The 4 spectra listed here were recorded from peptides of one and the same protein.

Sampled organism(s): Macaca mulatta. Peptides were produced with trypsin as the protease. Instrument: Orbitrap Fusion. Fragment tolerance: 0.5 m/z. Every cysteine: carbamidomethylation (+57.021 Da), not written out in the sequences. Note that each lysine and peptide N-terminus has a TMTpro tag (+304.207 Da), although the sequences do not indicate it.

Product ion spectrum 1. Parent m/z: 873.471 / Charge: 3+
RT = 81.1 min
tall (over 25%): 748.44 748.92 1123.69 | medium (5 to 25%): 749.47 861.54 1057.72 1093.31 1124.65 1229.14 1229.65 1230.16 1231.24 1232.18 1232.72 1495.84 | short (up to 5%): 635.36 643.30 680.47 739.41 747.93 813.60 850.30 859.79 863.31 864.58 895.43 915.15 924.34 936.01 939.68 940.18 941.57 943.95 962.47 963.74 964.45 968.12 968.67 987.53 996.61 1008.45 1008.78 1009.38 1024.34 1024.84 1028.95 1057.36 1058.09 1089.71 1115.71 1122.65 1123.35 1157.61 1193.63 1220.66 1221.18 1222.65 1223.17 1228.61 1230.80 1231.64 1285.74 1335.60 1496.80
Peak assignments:
m/z 1285.74: y9
m/z 1495.84: y11 +PL
m/z 936.01: y14++ +LFD
m/z 635.36: b3 +ENS
m/z 861.54: b5 +LL
m/z 1123.69: b7 +FD
m/z 1220.66: b8 +P
m/z 1222.65: b17++
m/z 748.44: b4 or y11++
m/z 1124.65: b7 iso1
m/z 1496.80: y11 iso1
ID: ENSLLFDPLSSSSSNKER, 0.99

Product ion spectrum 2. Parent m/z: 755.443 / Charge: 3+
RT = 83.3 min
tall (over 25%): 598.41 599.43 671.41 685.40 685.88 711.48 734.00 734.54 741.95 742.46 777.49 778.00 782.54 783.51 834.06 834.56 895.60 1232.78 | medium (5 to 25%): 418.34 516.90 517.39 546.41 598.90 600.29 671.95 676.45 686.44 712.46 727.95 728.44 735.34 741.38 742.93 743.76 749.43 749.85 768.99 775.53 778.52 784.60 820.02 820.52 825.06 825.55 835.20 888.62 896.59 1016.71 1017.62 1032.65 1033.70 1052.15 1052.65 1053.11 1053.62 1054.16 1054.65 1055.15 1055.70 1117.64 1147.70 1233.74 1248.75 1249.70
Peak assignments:
m/z 598.41: y5
m/z 711.48: y6 +I
m/z 782.54: y7 +A
m/z 895.60: y8 +L
m/z 1032.65: y9 +H
m/z 516.90: y9++
m/z 1147.70: y10 +D
m/z 1248.75: y11 +T
m/z 418.34: b1 +I
m/z 546.41: b2 +Q
m/z 775.53: b4 +TQ
m/z 888.62: b5 +L
m/z 1016.71: b6 +Q
m/z 1117.64: b7 +T
m/z 1232.78: b8 +D
m/z 685.40: b9++ +H
m/z 741.95: b10++ +L
m/z 777.49: b11++ +A
m/z 834.06: b12++ +I
m/z 676.45: b9-H2O++
m/z 825.06: b12-H2O++
m/z 749.43: precursor-H2O+++
m/z 712.46: y6 iso1
m/z 783.51: y7 iso1
m/z 896.59: y8 iso1
m/z 1017.62: b6 iso1
m/z 1033.70: y9 iso1
m/z 1233.74: b8 iso1
m/z 1249.70: y11 iso1
ID: IQTQLQTDHLAIPVINR, 0.99

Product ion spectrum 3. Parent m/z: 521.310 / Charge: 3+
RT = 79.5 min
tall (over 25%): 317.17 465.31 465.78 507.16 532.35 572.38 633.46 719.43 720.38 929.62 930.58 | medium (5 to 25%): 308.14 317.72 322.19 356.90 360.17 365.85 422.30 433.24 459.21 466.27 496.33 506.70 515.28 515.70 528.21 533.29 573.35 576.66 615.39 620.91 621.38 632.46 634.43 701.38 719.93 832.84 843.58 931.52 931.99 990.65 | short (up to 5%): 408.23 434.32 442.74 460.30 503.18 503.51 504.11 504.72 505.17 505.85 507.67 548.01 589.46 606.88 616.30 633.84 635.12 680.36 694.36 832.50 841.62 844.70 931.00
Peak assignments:
m/z 322.19: y2 +FR
m/z 459.21: y3 +H
m/z 572.38: y4 +I
m/z 719.43: y5 +F
m/z 832.50: y6 +L
m/z 929.62: y7 +P
m/z 465.31: y7++
m/z 433.24: b1 +Q
m/z 532.35: b2 +V
m/z 633.46: b3 +T
m/z 843.58: b5 +PL
m/z 422.30: b5++
m/z 990.65: b6 +F
m/z 620.91: b8++ +IH
m/z 615.39: b3-H2O
m/z 434.32: b1 iso1
m/z 460.30: y3 iso1
m/z 533.29: b2 iso1
m/z 573.35: y4 iso1
m/z 844.70: b5 iso1
m/z 930.58: y7 iso1
ID: QVTPLFIHFR, 0.99

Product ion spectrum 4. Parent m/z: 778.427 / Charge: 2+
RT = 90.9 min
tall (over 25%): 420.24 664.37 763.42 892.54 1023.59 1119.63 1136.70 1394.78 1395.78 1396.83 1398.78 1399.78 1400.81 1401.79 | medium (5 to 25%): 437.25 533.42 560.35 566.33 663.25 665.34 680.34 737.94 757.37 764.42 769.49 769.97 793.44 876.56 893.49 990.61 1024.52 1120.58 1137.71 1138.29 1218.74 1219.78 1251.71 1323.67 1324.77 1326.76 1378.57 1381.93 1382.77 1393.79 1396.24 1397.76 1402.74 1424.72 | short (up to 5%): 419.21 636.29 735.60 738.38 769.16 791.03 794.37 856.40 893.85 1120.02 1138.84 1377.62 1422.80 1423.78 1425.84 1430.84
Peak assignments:
m/z 437.25: y3 +VYR
m/z 566.33: y4 +E
m/z 680.34: y5 +N
m/z 793.44: y6 +L
m/z 892.54: y7 +V
m/z 1023.59: y8 +M
m/z 1136.70: y9 +L
m/z 420.24: b1 +D
m/z 533.42: b2 +L
m/z 664.37: b3 +M
m/z 763.42: b4 +V
m/z 876.56: b5 +L
m/z 990.61: b6 +N
m/z 1119.63: b7 +E
m/z 1218.74: b8 +V
m/z 1381.93: b9 +Y
m/z 419.21: y3-H2O
m/z 735.60: a4
m/z 769.49: precursor-H2O++
m/z 665.34: b3 iso1
m/z 764.42: b4 iso1
m/z 794.37: y6 iso1
m/z 893.49: y7 iso1
m/z 1024.52: y8 iso1
m/z 1137.71: y9 iso1
m/z 1219.78: b8 iso1
m/z 1382.77: b9 iso1
ID: DLMVLNEVYR, 0.99

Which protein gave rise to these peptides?
Aminopeptidase (ANPEP, F6VKN1).

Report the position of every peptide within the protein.
ENSLLFDPLSSSSSNKER (363-380), DLMVLNEVYR (432-441), IQTQLQTDHLAIPVINR (641-657), QVTPLFIHFR (724-733).

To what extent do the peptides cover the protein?
Of 966 residues, they cover 55 (6%).